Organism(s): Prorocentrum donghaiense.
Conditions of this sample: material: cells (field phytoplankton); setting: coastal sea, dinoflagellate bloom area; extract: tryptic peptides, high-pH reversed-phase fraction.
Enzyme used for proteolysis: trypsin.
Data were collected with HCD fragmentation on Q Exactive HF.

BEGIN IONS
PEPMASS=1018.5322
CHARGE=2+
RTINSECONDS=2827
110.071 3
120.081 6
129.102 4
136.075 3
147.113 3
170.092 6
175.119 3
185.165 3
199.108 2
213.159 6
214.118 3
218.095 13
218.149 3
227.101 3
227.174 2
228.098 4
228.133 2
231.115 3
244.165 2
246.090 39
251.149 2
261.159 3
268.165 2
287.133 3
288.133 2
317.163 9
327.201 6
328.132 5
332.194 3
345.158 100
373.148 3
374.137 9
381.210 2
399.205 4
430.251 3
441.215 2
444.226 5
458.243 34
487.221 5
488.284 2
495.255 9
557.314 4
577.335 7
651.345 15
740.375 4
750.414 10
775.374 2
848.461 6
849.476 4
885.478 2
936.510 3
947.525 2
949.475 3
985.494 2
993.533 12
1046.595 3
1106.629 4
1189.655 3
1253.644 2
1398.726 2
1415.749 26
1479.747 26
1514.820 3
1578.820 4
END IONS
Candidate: not identified